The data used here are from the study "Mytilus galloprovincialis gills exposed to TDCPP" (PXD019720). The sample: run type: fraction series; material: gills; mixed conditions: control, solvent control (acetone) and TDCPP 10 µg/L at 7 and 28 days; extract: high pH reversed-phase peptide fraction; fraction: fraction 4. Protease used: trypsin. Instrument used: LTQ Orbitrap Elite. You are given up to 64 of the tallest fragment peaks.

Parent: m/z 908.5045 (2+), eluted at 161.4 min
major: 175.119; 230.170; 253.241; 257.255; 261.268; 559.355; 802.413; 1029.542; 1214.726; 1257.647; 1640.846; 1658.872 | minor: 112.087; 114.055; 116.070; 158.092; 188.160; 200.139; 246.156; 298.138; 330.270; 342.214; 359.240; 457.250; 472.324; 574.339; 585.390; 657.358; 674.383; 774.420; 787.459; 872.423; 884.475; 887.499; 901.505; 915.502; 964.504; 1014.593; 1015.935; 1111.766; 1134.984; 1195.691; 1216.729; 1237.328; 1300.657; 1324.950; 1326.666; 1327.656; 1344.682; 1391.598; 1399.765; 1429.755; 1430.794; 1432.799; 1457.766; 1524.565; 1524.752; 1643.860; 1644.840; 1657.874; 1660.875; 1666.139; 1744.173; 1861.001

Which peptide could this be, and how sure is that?
(+42.01)-ADTDK(+229.16)LNIDSIIAR, 99%

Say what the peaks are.
175.119 -> y1 +R, 246.156 -> y2 +A, 359.240 -> y3 +I, 472.324 -> y4 +I, 559.355 -> y5 +S, 674.383 -> y6 +D, 787.459 -> y7 +I, 901.505 -> y8 +N, 1014.593 -> y9 +L, 114.055 -> b1 +(+42.01)-A, 802.413 -> b5, 915.502 -> b6 +L, 1029.542 -> b7 +N, 1257.647 -> b9 +ID, 1344.682 -> b10 +S, 1457.766 -> b11 +I, 158.092 -> y1-17, 342.214 -> y3-17, 657.358 -> y6-17, 884.475 -> y8-17, 1326.666 -> b10-18, 1327.656 -> b10-17, 774.420 -> a5, 887.499 -> a6, 574.339 -> TDK(+229.16) internal, 585.390 -> K(+229.16)LN internal, 112.087 -> imm R-17, 230.170 -> whole tag

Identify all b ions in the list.
b1, b5, b6, b7, b9, b10 and b11.

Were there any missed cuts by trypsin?
Uncut after K5; total 1.